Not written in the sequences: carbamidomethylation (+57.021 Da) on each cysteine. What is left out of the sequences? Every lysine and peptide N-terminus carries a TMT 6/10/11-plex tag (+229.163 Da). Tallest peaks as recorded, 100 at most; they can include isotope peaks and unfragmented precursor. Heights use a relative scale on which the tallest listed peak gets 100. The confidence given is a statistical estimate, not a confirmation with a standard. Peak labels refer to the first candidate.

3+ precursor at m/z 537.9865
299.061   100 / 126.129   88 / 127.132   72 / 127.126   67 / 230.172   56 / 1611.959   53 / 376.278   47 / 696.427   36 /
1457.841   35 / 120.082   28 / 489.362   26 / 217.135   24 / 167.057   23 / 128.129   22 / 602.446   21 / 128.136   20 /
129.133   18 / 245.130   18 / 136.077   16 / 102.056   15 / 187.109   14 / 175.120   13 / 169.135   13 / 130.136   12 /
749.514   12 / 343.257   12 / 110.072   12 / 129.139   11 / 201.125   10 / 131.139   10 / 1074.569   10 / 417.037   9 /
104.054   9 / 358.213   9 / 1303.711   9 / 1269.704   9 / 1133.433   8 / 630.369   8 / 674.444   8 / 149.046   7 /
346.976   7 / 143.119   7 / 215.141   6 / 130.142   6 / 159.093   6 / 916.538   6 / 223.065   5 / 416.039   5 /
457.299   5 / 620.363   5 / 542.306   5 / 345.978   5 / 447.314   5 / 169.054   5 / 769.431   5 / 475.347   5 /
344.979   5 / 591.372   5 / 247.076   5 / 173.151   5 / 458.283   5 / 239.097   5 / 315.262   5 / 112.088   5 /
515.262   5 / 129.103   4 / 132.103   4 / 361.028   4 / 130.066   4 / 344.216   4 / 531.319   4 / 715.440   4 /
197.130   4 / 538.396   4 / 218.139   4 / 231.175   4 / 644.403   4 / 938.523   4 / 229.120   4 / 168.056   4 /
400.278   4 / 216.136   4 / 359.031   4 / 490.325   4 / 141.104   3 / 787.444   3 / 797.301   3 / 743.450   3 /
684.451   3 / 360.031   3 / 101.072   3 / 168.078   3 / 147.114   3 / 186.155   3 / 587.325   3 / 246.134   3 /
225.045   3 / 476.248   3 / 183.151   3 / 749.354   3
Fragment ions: 126.129 tag reporter, 127.132 tag reporter, 127.126 tag reporter, 230.172 tag ion, 1611.959 prec+, 376.278 y1+, 120.082 immonium F, 128.129 tag reporter, 128.136 tag reporter, 129.133 tag reporter, 130.136 tag reporter, 343.257 b1+, 129.139 tag reporter, 131.139 tag reporter, 1269.704 y9+, 674.444 y4+, 130.142 tag reporter, 447.314 y2+, 591.372 b3+, 315.262 a1+, 231.175 tag ion 13C, 938.523 b6+, 490.325 b2+, 101.072 immonium Q
Possible identities:
  IFTLPDVQAK plus a sodium ion in place of a proton (+21.982 Da), site not determined [tentative, 40%]
  anything else [tentative, 60%]

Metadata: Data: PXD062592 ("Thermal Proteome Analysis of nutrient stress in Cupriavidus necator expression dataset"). Sample from Cupriavidus necator H16. Sample conditions: strain: H16; material: cells. Protein digestion was performed with trypsin. MS/MS acquired on Q Exactive. The peak lists were processed by MaxQuant, which moves fragments of known charge to their 1+ m/z.